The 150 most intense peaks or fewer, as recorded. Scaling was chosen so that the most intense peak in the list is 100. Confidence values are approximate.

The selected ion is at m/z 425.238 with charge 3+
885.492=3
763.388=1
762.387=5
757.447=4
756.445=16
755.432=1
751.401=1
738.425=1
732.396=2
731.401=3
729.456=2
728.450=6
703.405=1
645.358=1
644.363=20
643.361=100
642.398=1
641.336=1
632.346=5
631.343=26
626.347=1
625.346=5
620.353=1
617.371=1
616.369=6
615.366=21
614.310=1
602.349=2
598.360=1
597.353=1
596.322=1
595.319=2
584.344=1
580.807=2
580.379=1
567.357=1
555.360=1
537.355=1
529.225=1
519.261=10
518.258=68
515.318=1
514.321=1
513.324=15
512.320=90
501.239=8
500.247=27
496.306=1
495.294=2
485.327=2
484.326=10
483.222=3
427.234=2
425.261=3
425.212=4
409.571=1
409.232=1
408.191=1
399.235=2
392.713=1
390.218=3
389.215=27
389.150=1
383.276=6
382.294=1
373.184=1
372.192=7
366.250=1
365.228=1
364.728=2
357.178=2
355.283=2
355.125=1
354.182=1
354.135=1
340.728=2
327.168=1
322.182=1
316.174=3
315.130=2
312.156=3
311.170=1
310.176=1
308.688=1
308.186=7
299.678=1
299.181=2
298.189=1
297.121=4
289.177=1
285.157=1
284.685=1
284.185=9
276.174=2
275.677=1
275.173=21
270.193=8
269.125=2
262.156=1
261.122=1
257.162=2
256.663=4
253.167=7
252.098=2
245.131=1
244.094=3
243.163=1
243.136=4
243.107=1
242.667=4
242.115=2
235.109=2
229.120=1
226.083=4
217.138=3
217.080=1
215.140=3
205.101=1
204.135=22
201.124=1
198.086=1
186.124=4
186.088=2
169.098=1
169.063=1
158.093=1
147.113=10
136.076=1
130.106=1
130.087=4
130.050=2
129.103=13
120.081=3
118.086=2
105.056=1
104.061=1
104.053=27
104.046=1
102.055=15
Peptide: LRIEMIENAGK
Posterior probability: 0.99
Mods: none; Molecular formula: C54H96N16O17S; Calculated monoisotopic mass: 1272.6860 Da; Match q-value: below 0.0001; Protein match: 7,8-didemethyl-8-hydroxy-5-deazariboflavin synthase (cofG, Q6LYV9)
Identified fragments: 147.113 y1 | 204.135 y2 | 275.173 y3 | 389.215 y4 | 518.258 y5 | 631.343 y6 | 316.174 y6++ | 762.387 y7 | 580.807 y10++ | 270.193 b2 | 383.276 b3 | 512.320 b4 | 256.663 b4++ | 643.361 b5 | 322.182 b5++ | 756.445 b6 | 885.492 b7 | 129.103 y1-H2O | 130.087 y1-NH3 | 186.124 y2-H2O | 257.162 y3-H2O | 372.192 y4-NH3 | 500.247 y5-H2O | 614.310 y6-NH3 | 373.184 y7-NH3++ | 253.167 b2-NH3 | 366.250 b3-NH3 | 495.294 b4-NH3 | 625.346 b5-H2O | 355.283 a3 | 484.326 a4 | 615.366 a5 | 728.450 a6 | 158.093 int(NA-CO) | 186.088 int(NA) | 215.140 int(IE-CO) | 217.138 int(MI-CO) | 226.083 int(EN-H2O) | 243.107 int(NAG) | 243.136 int(IE) | 244.094 int(EN) | 245.131 int(MI) | 297.121 int(ENA-H2O) | 315.130 int(ENA) | 357.178 int(IEN) | 399.235 int(RIE) | 102.055 imm(E) | 104.053 imm(M) | 105.056 imm(M) 13C | 130.106 y1-H2O 13C | 276.174 y3 13C | 390.218 y4 13C | 485.327 a4 13C | 513.324 b4 13C | 519.261 y5 13C | 616.369 a5 13C | 617.371 a5 13C2 | 626.347 b5-H2O 13C | 632.346 y6 13C | 644.363 b5 13C | 729.456 a6 13C | 757.447 b6 13C | 763.388 y7 13C

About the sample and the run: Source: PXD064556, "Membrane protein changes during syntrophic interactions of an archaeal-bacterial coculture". The study covers Nitratidesulfovibrio vulgaris str. Hildenborough and Methanococcus maripaludis S2. Experimental condition: treatment: monoculture; material: whole cells; medium: CCMA medium, anaerobic, 37 °C; time: stationary phase. Proteins were cut into peptides with trypsin. Note that the data were acquired on Orbitrap Exploris 480 with HCD fragmentation.